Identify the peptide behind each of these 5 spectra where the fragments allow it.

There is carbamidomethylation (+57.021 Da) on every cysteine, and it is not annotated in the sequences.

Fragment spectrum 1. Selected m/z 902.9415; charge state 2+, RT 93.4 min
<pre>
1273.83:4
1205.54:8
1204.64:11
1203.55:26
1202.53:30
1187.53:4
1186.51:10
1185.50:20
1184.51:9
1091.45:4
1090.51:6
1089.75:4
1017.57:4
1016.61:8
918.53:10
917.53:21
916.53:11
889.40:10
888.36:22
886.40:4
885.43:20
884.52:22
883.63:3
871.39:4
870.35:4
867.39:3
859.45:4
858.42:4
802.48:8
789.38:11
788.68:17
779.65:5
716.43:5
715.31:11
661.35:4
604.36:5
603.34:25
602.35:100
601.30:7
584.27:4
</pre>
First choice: HEHEAWPEDLISLTK
Confidence: about even
Runners-up: NAMGCQILENRNGSLK, less likely
The fragments do not clearly separate these candidates.
Peak annotations, assuming the first: 789.38 y7, 1016.61 b8, 601.30 y10²⁺, 859.45 a7, 1017.57 b8 isotope

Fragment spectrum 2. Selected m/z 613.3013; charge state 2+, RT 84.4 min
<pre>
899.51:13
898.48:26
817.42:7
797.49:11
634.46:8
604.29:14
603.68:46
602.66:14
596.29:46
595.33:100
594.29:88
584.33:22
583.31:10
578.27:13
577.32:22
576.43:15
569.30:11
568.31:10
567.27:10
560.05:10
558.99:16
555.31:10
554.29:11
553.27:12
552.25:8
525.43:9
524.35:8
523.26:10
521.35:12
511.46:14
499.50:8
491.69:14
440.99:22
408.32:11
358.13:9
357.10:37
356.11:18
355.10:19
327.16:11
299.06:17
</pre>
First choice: LM(+15.99)M(+15.99)ILAMNEK
Confidence: about even
Runners-up: YYTYLIM(+15.99)NK at M+1, less likely
The fragments do not clearly separate these candidates.
Peak annotations, assuming the first: 604.29 parent-H2O²⁺, 521.35 y4 or b4, 408.32 b3, 634.46 b5

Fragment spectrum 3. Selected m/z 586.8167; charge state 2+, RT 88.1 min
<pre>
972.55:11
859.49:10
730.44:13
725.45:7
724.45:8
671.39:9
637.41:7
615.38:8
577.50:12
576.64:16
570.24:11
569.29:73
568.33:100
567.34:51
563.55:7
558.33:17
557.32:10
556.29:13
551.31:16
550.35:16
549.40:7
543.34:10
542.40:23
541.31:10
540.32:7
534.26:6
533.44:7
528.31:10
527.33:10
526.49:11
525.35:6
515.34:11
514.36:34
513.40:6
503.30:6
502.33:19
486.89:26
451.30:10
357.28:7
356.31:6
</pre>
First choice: DEIEAAVKAAR
Confidence: about even
Runners-up: none found
Peak annotations: 558.33 b5, 615.38 y6, 540.32 b5-H2O

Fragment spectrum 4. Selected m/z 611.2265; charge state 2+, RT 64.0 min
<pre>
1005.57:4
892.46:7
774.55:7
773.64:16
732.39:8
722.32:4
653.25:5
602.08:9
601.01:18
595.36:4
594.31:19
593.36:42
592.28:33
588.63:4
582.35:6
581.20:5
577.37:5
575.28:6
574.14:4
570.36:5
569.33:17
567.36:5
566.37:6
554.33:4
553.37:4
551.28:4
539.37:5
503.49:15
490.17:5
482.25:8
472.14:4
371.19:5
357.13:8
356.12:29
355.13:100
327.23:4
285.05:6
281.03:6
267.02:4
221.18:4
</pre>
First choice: GSDDDYSFCR
Confidence: highly likely
Runners-up: none found
Species: Homo sapiens
Peak annotations: 569.33 y4, 732.39 y5, 482.25 y3, 490.17 b5, 653.25 b6, 539.37 y8²⁺, 570.36 y4 isotope, 472.14 b5-H2O, 722.32 b7-H2O, 551.28 y4-H2O

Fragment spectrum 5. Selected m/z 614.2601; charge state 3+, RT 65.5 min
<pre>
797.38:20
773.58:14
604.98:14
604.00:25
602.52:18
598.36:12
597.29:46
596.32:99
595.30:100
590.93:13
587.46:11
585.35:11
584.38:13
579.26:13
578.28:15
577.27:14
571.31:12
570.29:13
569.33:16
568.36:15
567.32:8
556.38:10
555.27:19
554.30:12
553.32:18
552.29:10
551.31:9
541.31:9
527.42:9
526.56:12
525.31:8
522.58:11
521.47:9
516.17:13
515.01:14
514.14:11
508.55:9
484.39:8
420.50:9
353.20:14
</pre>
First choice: NKNDDDNDIM(+15.99)ETLCK
Confidence: highly likely
Runners-up: none found
Species: Homo sapiens
Peak annotations: 797.38 y6, 521.47 y4

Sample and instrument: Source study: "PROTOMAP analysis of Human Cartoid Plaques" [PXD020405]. Derived from Homo sapiens. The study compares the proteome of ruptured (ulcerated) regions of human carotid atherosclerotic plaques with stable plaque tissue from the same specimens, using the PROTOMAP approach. Proteins were cut into peptides with trypsin. Fragmentation | CID. Fragment tolerance: 0.5 m/z.